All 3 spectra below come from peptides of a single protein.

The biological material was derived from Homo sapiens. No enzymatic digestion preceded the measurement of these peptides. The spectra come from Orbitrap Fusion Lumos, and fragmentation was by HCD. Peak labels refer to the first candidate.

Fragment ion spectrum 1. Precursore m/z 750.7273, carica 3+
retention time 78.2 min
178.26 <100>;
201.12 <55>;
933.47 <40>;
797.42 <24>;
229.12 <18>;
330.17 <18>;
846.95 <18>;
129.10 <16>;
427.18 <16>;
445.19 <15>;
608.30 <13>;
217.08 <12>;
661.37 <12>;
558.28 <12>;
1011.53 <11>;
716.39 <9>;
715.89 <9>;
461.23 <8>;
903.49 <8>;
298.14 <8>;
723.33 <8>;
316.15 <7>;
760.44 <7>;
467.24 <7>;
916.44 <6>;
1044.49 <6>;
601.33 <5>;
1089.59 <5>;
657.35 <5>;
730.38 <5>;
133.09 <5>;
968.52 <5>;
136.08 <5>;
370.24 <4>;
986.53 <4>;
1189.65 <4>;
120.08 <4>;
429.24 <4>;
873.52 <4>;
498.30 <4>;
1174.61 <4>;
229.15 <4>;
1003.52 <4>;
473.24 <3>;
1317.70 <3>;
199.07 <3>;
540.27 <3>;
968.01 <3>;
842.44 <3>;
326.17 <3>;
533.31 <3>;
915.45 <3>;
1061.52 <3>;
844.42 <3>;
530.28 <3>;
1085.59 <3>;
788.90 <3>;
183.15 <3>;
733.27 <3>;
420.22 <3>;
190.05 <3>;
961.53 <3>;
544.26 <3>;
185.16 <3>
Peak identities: 461.23 -> y4, 608.30 -> y5, 723.33 -> y6, 933.47 -> y8, 467.24 -> y8²⁺, 1061.52 -> y9, 1174.61 -> y10, 715.89 -> y13²⁺, 797.42 -> y14²⁺, 846.95 -> y15²⁺, 903.49 -> y16²⁺, 968.01 -> y17²⁺, 1011.53 -> y18²⁺, 229.12 -> b2, 316.15 -> b3, 445.19 -> b4, 558.28 -> b5, 657.35 -> b6, 1189.65 -> b11, 1317.70 -> b12, 915.45 -> y8-H2O, 916.44 -> y8-NH3, 1044.49 -> y9-NH3, 788.90 -> y14-NH3²⁺, 298.14 -> b3-H2O, 427.18 -> b4-H2O, 540.27 -> b5-H2O, 201.12 -> a2, 530.28 -> a5, 199.07 -> internal SE-H2O, 217.08 -> internal SE, 326.17 -> internal PLD, 330.17 -> internal ISE, 370.24 -> internal KLQ, 420.22 -> internal YGAK, 429.24 -> internal SELV, 473.24 -> internal PLDF, 601.33 -> internal PLDFK, 730.38 -> internal PLDFKE, 120.08 -> imm(F), 136.08 -> imm(Y), 716.39 -> y13²⁺ iso1
Likeliest peptide: DISELVYGAKLQPLDFKENA
Match probability: 99%

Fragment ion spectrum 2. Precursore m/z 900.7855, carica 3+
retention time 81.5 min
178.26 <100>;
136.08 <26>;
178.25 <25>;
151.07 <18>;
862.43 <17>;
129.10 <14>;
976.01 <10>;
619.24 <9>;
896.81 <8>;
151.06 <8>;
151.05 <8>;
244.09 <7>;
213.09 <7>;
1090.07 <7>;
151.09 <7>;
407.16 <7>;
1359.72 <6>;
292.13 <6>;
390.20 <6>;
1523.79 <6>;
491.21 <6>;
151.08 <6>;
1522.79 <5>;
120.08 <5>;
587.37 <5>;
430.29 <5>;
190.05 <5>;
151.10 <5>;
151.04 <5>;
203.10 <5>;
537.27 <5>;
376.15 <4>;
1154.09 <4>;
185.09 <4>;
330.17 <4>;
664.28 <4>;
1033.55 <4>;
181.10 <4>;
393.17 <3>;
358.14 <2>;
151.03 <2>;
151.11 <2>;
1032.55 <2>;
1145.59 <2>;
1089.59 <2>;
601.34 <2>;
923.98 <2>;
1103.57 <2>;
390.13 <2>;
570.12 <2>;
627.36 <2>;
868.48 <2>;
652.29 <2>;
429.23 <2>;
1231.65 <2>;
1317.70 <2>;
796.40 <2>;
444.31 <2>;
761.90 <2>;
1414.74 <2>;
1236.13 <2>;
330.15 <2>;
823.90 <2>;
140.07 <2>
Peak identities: 390.20 -> y3, 537.27 -> y4, 652.29 -> y5, 862.43 -> y7, 1103.57 -> y9, 1231.65 -> y10, 1359.72 -> y12, 1522.79 -> y13, 761.90 -> y13²⁺, 976.01 -> y17²⁺, 1032.55 -> y18²⁺, 1090.07 -> y19²⁺, 1154.09 -> y20²⁺, 244.09 -> y2-H2O, 923.98 -> y16-NH3²⁺, 1145.59 -> y20-NH3²⁺, 213.09 -> b2-H2O, 376.15 -> b3-H2O, 619.24 -> b5-H2O, 203.10 -> a2, 292.13 -> internal YGA, 330.17 -> internal ISE, 393.17 -> internal TYQ, 407.16 -> internal YQD, 429.23 -> internal SELV, 601.34 -> internal PLDFK, 120.08 -> imm(F), 136.08 -> imm(Y), 1523.79 -> y13 iso1
Likeliest peptide: ETYQDISELVYGAKLQPLDFKEN
Match probability: 99%

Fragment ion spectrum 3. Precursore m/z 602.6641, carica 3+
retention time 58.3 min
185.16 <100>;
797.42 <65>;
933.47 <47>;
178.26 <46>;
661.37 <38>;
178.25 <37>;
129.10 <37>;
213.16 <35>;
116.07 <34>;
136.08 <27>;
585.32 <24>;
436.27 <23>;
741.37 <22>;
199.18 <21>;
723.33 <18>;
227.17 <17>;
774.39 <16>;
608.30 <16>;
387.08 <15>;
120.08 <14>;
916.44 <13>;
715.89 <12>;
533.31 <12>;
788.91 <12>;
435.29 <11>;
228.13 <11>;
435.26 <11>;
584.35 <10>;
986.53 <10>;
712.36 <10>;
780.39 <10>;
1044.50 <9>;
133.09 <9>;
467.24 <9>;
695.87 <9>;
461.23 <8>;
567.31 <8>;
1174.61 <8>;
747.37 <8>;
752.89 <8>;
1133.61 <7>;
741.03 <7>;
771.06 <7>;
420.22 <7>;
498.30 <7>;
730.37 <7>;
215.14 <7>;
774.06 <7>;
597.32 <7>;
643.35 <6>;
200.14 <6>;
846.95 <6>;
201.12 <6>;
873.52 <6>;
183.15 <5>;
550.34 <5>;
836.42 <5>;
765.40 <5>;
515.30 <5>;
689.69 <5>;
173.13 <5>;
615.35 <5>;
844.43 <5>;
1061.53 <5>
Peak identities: 461.23 -> y4, 608.30 -> y5, 723.33 -> y6, 836.42 -> y7, 933.47 -> y8, 467.24 -> y8²⁺, 1061.53 -> y9, 1174.61 -> y10, 715.89 -> y13²⁺, 797.42 -> y14²⁺, 846.95 -> y15²⁺, 213.16 -> b2, 873.52 -> b8, 916.44 -> y8-NH3, 1044.50 -> y9-NH3, 788.91 -> y14-NH3²⁺, 615.35 -> b6-NH3, 185.16 -> a2, 200.14 -> internal AK, 420.22 -> internal YGAK, 730.37 -> internal PLDFKE, 120.08 -> imm(F), 136.08 -> imm(Y)
Likeliest peptide: LVYGAKLQPLDFKENA
Match probability: 99%

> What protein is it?
Antithrombin-III (SERPINC1, P01008).

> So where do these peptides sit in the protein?
ETYQDISELVYGAKLQPLDFKEN (188-210), DISELVYGAKLQPLDFKENA (192-211), LVYGAKLQPLDFKENA (196-211).

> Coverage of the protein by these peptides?
Covered: 24 of 464 residues = 5%.